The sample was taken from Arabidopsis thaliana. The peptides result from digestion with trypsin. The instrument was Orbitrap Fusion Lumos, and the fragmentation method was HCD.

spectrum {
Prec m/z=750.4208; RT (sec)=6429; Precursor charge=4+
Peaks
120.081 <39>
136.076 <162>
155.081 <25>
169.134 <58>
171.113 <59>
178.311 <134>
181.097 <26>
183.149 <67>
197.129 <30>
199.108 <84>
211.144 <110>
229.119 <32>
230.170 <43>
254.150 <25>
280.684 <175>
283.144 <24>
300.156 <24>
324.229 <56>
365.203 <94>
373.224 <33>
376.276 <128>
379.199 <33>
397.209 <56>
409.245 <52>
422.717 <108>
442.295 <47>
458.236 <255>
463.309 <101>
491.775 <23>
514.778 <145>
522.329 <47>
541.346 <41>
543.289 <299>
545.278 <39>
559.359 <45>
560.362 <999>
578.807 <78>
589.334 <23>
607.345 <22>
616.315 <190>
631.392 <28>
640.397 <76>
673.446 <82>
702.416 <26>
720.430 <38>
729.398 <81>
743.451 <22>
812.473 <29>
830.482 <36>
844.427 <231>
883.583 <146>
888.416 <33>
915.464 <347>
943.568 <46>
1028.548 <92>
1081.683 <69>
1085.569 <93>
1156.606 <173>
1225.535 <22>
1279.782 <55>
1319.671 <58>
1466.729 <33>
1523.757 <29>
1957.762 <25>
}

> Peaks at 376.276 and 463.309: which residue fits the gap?
The two peaks differ by 87.033; this matches serine (S), residue mass 87.032.

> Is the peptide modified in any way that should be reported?
Yes. To report: a TMT 6/10/11-plex tag on the N-terminus and a TMT 6/10/11-plex tag on K25.

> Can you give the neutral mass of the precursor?
Result 2997.654 Da; calc: (m/z − 1.00728) × 4.

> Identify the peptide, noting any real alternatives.
(tmt)-EDAAIDALGAYFGPVPTPTPLIPSK(tmt) (confidence 99%)

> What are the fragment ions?
ion	m/z
Imm-F	120.08
Imm-Y	136.08
internal GP	155.08
internal PV-CO	169.13
internal LG	171.11
internal PT-H2O	181.10
internal PL-CO	183.15
internal PV	197.13
internal PT	199.11
internal PL	211.14
internal ID	229.12
intact tag	230.17
internal GPV	254.15
y3 2+	280.68
internal AID	300.16
internal PLI	324.23
y1	376.28
internal PTPT	397.21
internal PTPL	409.25
y6 2+	442.30
y2	463.31
internal PTPLI	522.33
y8 2+	541.35
b3	545.28
y3	560.36
internal PTPTPL	607.35
b4	616.32
y10-H2O 2+	631.39
y10 2+	640.40
y4	673.45
b5	729.40
b6	844.43
y6	883.58
b7	915.46
b8	1028.55
y8	1081.68
b9	1085.57
b10	1156.61
y10	1279.78
b11	1319.67
b12	1466.73
b13	1523.76

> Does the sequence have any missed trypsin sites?
No site was missed.